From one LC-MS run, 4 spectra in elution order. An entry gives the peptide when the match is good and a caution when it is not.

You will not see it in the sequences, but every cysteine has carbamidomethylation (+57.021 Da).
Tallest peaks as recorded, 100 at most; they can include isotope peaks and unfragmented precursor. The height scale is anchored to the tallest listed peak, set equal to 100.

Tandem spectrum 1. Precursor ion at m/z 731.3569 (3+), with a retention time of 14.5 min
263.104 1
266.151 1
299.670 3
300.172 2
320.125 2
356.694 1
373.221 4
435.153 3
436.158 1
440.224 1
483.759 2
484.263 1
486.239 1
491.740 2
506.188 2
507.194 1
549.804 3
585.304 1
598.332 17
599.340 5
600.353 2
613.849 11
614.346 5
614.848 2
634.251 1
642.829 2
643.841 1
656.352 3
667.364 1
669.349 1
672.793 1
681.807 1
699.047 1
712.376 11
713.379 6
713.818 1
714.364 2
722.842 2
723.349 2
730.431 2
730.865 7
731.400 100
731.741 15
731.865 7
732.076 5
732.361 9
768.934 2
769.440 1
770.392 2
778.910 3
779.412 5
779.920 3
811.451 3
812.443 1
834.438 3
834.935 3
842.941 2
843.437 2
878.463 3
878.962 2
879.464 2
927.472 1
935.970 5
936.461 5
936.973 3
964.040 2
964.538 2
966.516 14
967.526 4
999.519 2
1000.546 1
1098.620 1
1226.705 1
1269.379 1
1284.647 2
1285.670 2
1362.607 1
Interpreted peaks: 598.33 = y5, 712.38 = y6, 713.38 = y6+i, 935.97 = y18^2, 779.41 = y15^2+i, 599.34 = y5+i, 373.22 = y3, 778.91 = y15^2, 834.94 = y16-NH3^2+i, 779.92 = y15^2+2i, 811.45 = y7, 834.44 = y16-NH3^2, 299.67 = y5^2, 435.15 = b4, 878.46 = y17^2, 1284.65 = y12, 878.96 = y17^2+i, 300.17 = y5^2+i, 506.19 = b5, 879.46 = y17^2+2i, 842.94 = y16^2, 999.52 = y9, 320.13 = b3, 770.39 = y15-NH3^2, 843.44 = y16^2+i, 642.83 = y12^2, 356.69 = y6^2, 634.25 = b6, 1362.61 = b14-NH3, 927.47 = y18-NH3^2, 585.30 = y11-H2O^2, 263.10 = int. FD, 681.81 = b14-NH3^2, 507.19 = b5+i, 436.16 = b4+i
Best match: DGFDAQGSKPSTSTVNPQPTR picked at isotope +2
Reliability: 99%
Could also be: nothing close
Explained intensity: 32% | Bond coverage: 10 of 20 | Protein: Uncharacterized protein (MXAN_7271, Q1CW39) | Observed mass: 2191.049 Da (M+2 peak)

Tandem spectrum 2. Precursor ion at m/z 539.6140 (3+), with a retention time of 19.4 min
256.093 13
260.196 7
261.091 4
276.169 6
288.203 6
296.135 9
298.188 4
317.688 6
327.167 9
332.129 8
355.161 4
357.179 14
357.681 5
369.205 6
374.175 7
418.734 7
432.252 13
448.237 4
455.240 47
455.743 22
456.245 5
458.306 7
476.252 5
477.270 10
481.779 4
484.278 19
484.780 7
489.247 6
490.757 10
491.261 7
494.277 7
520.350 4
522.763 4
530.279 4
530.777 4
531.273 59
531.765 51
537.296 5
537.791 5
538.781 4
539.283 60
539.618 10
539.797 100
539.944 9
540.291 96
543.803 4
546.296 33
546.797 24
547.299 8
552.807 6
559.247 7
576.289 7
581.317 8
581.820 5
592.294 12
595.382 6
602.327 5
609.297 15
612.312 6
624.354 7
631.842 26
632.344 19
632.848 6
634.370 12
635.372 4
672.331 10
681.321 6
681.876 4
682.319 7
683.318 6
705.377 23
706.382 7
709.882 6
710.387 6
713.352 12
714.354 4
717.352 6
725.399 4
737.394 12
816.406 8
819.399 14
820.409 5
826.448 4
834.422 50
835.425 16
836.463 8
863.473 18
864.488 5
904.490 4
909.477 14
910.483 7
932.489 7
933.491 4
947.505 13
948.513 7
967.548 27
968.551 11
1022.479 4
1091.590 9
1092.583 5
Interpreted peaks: 967.55 = y8, 631.84 = y11^2, 632.34 = y11^2+i, 484.28 = y8^2, 256.09 = b3, 713.35 = b14-NH3^2, 968.55 = y8+i, 539.62 = precursor^3, 672.33 = b13^2, 327.17 = a4, 581.32 = y10^2, 458.31 = y4, 484.78 = y8^2+i, 374.18 = b8^2, 632.85 = y11^2+2i, 709.88 = y13^2, 552.81 = y9^2, 710.39 = y13^2+i, 581.82 = y10^2+i, 298.19 = y5^2, 355.16 = b4, 1022.48 = b10
Best match: TN[Ammonia-loss]GVTGHPFQHALVR
Reliability: 75%
Could also be: nothing close
Observed mass: 1615.820 Da

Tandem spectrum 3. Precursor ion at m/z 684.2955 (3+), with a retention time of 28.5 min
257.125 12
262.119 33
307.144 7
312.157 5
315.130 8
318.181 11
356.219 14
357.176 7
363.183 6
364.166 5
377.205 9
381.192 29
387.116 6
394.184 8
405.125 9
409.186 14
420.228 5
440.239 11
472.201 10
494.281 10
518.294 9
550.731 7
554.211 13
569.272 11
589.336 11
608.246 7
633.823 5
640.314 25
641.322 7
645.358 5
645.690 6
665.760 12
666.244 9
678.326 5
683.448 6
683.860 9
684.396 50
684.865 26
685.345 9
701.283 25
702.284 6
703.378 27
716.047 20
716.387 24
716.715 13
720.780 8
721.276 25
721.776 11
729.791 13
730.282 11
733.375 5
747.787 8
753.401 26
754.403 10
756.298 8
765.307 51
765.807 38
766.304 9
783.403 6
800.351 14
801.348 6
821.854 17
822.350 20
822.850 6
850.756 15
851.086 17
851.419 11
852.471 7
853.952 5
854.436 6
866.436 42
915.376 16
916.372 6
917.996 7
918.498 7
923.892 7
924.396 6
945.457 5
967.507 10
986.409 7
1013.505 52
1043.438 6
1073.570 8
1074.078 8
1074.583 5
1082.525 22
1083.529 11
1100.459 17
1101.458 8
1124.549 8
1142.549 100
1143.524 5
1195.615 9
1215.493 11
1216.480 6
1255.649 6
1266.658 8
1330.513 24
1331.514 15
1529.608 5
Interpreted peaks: 765.31 = y14^2, 765.81 = y14^2+i, 262.12 = b3, 381.19 = a4, 721.28 = y13-NH3^2, 701.28 = y5, 1330.51 = y12, 822.35 = y15^2+i, 821.85 = y15^2, 1100.46 = y10, 915.38 = y7, 1331.51 = y12+i, 800.35 = y6, 409.19 = b4, 729.79 = y13^2, 554.21 = y4, 665.76 = y12^2, 257.13 = y2, 318.18 = int. GFI, 1215.49 = y11, 721.78 = y13-NH3^2+i, 766.30 = y14^2+2i, 394.18 = y3, 1101.46 = y10+i, 315.13 = int. AQD, 720.78 = y13-H2O^2, 756.30 = y14-H2O^2, 550.73 = y10^2, 608.25 = y11^2, 986.41 = y8, 923.89 = y17^2, 702.28 = y5+i, 916.37 = y7+i, 924.40 = y17^2+i, 1043.44 = y9, 822.85 = y15^2+2i, 801.35 = y6+i, 1529.61 = y14
Best match: GFGFIAQDDGGADVFCHHT
Reliability: 99%
Could also be: nothing close
Explained intensity: 40% | Bond coverage: 16 of 18 | Protein: Cold-shock protein CspA (cspA, Q1DBV4) | Observed mass: 2049.865 Da

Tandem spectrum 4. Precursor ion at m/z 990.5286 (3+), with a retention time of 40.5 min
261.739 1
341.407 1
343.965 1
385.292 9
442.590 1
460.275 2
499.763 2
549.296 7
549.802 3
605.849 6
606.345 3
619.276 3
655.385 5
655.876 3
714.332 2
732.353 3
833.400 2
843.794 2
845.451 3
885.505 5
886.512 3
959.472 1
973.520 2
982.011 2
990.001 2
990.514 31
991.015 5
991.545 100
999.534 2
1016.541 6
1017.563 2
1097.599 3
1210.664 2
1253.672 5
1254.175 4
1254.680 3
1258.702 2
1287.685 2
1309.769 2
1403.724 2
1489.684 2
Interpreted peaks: 549.30 = b11^2, 605.85 = b12^2, 1016.54 = y9, 885.51 = y8, 655.39 = b13^2, 606.35 = b12^2+i, 1097.60 = b11, 549.80 = b11^2+i, 886.51 = y8+i, 1287.69 = y12, 1210.66 = b12, 460.28 = y4, 499.76 = b10^2, 1309.77 = b13, 999.53 = y9-NH3
Best match: ARGADVTDIVVLVVASDDGVMPQTVEAIK picked at isotope +1
Reliability: 90%
Could also be: nothing close
Explained intensity: 21% | Bond coverage: 8 of 28 | Protein: Translation initiation factor IF-2 (infB, Q1DAM6) | Observed mass: 2968.564 Da (M+1 peak)

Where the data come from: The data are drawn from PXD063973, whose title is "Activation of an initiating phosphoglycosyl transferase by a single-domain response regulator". The sample is from Myxococcus xanthus DK 1622. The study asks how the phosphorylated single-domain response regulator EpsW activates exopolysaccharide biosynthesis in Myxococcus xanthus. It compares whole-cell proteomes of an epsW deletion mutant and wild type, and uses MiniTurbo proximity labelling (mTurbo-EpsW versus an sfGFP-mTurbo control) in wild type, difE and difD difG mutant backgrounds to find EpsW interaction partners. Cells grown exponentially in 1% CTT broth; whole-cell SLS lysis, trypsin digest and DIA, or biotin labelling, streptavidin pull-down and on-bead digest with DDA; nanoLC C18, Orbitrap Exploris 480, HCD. The sample: strain: DK1622 background; material: cells. The proteins had been digested by trypsin. Setup: Orbitrap Exploris 480, HCD.